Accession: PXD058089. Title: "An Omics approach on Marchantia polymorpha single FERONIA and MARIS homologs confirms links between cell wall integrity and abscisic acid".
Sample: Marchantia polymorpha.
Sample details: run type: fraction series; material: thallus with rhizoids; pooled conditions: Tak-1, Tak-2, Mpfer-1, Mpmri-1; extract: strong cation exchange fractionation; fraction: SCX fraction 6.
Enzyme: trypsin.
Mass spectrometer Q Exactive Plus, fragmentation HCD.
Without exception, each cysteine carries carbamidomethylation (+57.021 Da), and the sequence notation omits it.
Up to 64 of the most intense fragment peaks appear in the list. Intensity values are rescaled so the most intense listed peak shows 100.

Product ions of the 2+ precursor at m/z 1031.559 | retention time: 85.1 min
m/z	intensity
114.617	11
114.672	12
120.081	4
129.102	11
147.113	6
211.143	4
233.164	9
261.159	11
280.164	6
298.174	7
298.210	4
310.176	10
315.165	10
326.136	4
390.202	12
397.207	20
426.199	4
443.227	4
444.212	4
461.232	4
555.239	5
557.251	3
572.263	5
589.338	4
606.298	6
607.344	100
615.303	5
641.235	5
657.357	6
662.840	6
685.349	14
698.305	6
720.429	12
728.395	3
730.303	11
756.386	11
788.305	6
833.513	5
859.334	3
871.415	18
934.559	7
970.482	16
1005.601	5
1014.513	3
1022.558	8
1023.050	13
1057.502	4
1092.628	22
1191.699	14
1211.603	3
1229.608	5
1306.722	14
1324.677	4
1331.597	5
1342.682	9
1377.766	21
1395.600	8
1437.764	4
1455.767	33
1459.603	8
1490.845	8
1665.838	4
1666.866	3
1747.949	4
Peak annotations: y1 +K at 147.113; y2 +Y at 310.176; y3 +S at 397.207; y5 +PL at 607.344; y6 +L at 720.429; y7 +L at 833.513; y8 +T at 934.559; y9 +A at 1005.601; y10 +S at 1092.628; y11 +V at 1191.699; y12 +D at 1306.722; y13 +A at 1377.766; y14 +L at 1490.845; y16 +EQ at 1747.949; b3 +KAD at 315.165; b4 +E at 444.212; b5 +Q at 572.263; b6 +L at 685.349; b7 +A at 756.386; b8 +D at 871.415; b9 +V at 970.482; b12 +SAT at 1229.608; b12++ at 615.303; b13 +L at 1342.682; b14 +L at 1455.767; y1-H2O at 129.102; y5-H2O at 589.338; b4-H2O at 426.199; b5-NH3 at 555.239; b12-H2O++ at 606.298; b13-H2O at 1324.677; b13-H2O++ at 662.840; b14-H2O at 1437.764; a6 at 657.357; a7 at 728.395; prec-H2O++ at 1022.558; prec-NH3++ at 1023.050; int. LP at 211.143; int. PLS-H2O at 280.164; int. PLS at 298.174
Hits:
- KADEQLADVSATLLPLSYK: 99%
Molecular formula: C92H152N22O31; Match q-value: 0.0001; From protein: Ribosomal protein L13a (AXG93_406s1550, A0A176VC95); Observed mass: 2061.103 Da